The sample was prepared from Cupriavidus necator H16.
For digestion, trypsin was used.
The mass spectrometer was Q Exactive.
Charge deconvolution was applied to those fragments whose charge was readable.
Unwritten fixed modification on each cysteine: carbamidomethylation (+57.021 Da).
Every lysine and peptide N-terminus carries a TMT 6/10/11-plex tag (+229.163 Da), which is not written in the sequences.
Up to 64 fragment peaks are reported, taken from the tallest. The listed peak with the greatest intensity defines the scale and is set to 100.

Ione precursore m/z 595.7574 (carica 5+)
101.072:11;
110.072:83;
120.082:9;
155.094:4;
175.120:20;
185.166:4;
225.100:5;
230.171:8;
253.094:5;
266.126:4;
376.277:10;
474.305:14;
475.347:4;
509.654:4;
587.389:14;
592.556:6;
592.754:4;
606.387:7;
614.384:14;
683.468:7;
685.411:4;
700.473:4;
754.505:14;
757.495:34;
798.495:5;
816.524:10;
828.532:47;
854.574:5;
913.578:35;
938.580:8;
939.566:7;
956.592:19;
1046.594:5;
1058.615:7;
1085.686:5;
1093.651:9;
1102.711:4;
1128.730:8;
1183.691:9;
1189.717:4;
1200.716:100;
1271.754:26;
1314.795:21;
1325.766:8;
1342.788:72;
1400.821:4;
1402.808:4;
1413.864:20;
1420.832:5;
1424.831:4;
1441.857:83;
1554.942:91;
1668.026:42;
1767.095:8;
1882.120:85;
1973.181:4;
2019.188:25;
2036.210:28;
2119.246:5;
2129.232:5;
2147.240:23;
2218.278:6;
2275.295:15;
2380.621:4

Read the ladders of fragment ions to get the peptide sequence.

Precursor: m/z 595.7574; charge: 5+; neutral mass: 2973.751 Da.

y ions read from the C-terminal end; the starting point is water plus a proton (19.018):
y1 175.120: +156.102 = R
y? 474.305: +299.185 = an unread stretch
y? 587.389: +113.084 = L/I
y? 700.473: +113.084 = L/I
y? 757.495: +57.022 = G
y? 828.532: +71.037 = A
y? 956.592: +128.060 = Q
y? 1093.651: +137.059 = H
y? 1420.832: +327.181 = an unread stretch
MH+ - last y ion: 1553.93 = an unread stretch

b series read N-terminus first; origin at a proton (1.007):
b? 614.384: +613.377 = an unread stretch
b? 1085.686: +471.302 = a gap, perhaps K(+229.16) + N
b? 1200.716: +115.030 = D
b? 1271.754: +71.038 = A
b? 1342.788: +71.034 = A
b? 1441.857: +99.069 = V
b? 1554.942: +113.085 = L/I
b? 1668.026: +113.084 = L/I
b? 1767.095: +99.069 = V
b? 1882.120: +115.025 = D
b? 2019.188: +137.068 = H
b? 2147.240: +128.052 = Q
b? 2218.278: +71.038 = A
b? 2275.295: +57.017 = G

These steps get as far as [613.377][471.302]DAAVLLVDHQAGLL[299.185]R, leaving the gaps open. L = Leu or Ile.

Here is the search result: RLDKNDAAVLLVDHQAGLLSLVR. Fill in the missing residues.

613.377: [+229.1629]-RLD, 613.375 by calculation
471.302: K[+229.1629]N, 471.301 by calculation
299.185: SLV, 299.185 by calculation
Its calculated mass is 2973.749 Da, and the precursor gives 2973.751.

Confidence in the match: 99%
Fragment annotation: 101.07 Q immonium, 110.07 H immonium, 175.12 y1, 225.10 internal-DH-28, 230.17 tag ion, 253.09 internal-DH, 266.13 internal-HQ, 474.31 y4, 587.39 y5, 614.38 b3, 700.47 y6, 757.50 y7, 828.53 y8, 938.58 y9-18, 939.57 y9-17, 956.59 y9, 1085.69 b5, 1093.65 y10, 1183.69 b6-17, 1200.72 b6, 1271.75 b7, 1314.80 a8, 1325.77 b8-17, 1342.79 b8, 1400.82 b22^2, 1413.86 a9, 1420.83 y13, 1424.83 b9-17, 1441.86 b9, 1554.94 b10, 1668.03 b11, 1767.10 b12, 1882.12 b13, 2019.19 b14, 2119.25 a15, 2129.23 b15-18, 2147.24 b15, 2218.28 b16, 2275.30 b17